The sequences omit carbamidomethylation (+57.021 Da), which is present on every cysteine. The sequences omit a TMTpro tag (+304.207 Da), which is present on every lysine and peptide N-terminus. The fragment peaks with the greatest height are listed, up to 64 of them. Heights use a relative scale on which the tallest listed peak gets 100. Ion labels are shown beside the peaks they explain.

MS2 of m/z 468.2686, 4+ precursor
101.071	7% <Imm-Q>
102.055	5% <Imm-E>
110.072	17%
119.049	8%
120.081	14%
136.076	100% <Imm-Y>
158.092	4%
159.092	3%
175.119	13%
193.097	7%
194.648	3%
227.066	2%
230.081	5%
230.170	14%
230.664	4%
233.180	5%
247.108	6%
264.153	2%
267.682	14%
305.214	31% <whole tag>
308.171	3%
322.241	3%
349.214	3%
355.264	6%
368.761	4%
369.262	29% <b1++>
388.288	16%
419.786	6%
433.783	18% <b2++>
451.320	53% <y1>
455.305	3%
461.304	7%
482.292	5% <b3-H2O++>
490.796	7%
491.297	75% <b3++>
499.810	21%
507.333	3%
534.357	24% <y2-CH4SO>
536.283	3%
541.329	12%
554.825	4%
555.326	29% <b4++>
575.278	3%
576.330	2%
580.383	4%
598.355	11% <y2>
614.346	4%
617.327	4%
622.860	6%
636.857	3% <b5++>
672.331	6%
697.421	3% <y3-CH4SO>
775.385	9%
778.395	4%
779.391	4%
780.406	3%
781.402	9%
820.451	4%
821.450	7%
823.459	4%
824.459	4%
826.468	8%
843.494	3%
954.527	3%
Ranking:
1) KEDQYM(+15.99)K | high
Chemical formula: C64[13C]21H139N13[15N]6O24S | Calculated monoisotopic mass: 1869.0488 Da | Error: -1.9 ppm | Matched intensity: 56% | Backbone bonds with an ion: 6 of 6 | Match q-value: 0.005 | Observed mass: 1869.045 Da | Residues whose order the peaks leave open: none

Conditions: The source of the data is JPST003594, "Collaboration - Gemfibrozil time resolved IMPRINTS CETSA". The sample analysed here came from Homo sapiens. Experimental condition: strain: PC3; fraction: 12. Proteolysis was carried out with trypsin. Fragment spectra were generated by HCD and measured on Q Exactive.